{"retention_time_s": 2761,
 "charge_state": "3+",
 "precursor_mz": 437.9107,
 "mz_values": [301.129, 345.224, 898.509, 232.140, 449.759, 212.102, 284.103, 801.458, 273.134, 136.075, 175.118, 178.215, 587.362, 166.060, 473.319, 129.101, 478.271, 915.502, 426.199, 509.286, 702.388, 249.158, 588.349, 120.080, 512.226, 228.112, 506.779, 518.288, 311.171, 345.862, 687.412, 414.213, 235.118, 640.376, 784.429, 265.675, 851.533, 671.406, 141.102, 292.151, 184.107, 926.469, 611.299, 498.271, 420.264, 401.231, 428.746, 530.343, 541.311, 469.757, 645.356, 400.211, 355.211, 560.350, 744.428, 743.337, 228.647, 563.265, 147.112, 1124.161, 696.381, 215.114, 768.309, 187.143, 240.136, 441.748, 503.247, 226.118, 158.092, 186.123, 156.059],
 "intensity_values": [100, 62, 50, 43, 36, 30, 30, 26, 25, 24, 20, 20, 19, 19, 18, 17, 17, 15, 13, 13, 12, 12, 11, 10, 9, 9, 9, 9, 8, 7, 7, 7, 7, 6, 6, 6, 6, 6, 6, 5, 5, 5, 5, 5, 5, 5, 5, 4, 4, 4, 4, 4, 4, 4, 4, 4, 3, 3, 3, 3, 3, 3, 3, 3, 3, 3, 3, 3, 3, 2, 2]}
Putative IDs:
  IYHPNVDKLGR | 99%
Modified residues: none | Formula: C59H94N18O16 | Precursor mass error: +0.6 ppm | Matched intensity: 65% | Bonds covered: 9 of 10 | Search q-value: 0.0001 | Species: Homo sapiens
Ion assignments:
| m/z | ion |
|---|---|
| 301.129 | int(YH) |
| 345.224 | y3 |
| 898.509 | y8 |
| 232.140 | y2 |
| 449.759 | y8++ |
| 212.102 | int(PN) |
| 801.458 | y7 |
| 273.134 | int(YH-CO) |
| 136.075 | imm Y |
| 175.118 | y1 |
| 473.319 | y4 |
| 426.199 | int(PNVD) |
| 509.286 | y9-H2O++ |
| 249.158 | a2 |
| 588.349 | y5 |
| 512.226 | int(YHPN) |
| 518.288 | y9++ |
| 311.171 | int(PNV) |
| 345.862 | y9+++ |
| 687.412 | y6 |
| 414.213 | b3 |
| 235.118 | int(HP) |
| 784.429 | y7-NH3 |
| 184.107 | int(PN-CO) |
| 401.231 | y7++ |
| 228.647 | y4-NH3++ |
| 215.114 | y2-NH3 |
| 158.092 | y1-NH3 |

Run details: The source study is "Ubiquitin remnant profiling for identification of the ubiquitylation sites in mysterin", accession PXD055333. The analysed material came from Homo sapiens. Experimental condition: strain: HEK293T; material: cells; genotype: mysterin RING finger mutant (H4014N) overexpression; extract: K-ε-GG ubiquitin remnant peptide enrichment. Cleaved with trypsin. Instrument = Orbitrap Fusion Lumos; fragmentation = HCD.